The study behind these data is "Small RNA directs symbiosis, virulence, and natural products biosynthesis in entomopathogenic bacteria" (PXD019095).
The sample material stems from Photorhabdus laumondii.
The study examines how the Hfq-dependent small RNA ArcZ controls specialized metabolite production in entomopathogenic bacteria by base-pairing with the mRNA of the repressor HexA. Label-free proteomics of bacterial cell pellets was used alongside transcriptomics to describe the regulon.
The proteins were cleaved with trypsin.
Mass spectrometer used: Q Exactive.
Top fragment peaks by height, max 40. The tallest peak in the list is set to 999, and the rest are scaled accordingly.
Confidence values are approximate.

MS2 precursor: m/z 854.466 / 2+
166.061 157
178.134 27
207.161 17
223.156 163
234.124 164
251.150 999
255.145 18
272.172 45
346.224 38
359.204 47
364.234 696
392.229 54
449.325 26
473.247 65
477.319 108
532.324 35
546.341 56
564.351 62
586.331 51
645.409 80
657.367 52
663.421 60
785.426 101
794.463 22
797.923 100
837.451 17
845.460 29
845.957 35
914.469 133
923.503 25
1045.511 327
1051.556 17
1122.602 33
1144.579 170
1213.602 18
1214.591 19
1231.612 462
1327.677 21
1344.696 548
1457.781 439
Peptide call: LHILSVMEQAINSPR, firm
Chemical formula: C74H126N22O22S
Calculated monoisotopic mass: 1706.9138 Da
Cleavages seen: 13 of 14
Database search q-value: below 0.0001
Protein's organism: Photorhabdus laumondii
Order not shown by the fragments: P14-R15
Interpreted peaks: 272.172 is y2 +PR; 359.204 is y3 +S; 473.247 is y4 +N; 586.331 is y5 +I; 657.367 is y6 +A; 785.426 is y7 +Q; 914.469 is y8 +E; 1045.511 is y9 +M; 1144.579 is y10 +V; 1231.612 is y11 +S; 1344.696 is y12 +L; 1457.781 is y13 +I; 797.923 is y14²⁺ +H; 251.150 is b2 +LH; 364.234 is b3 +I; 477.319 is b4 +L; 564.351 is b5 +S; 663.421 is b6 +V; 794.463 is b7 +M; 923.503 is b8 +E; 1051.556 is b9 +Q; 1122.602 is b10 +A; 255.145 is y2-NH3; 1213.602 is y11-H2O; 1214.591 is y11-NH3; 1327.677 is y12-NH3; 346.224 is b3-H2O; 546.341 is b5-H2O; 645.409 is b6-H2O; 223.156 is a2; 449.325 is a4; 845.460 is precursor-H2O²⁺; 845.957 is precursor-NH3²⁺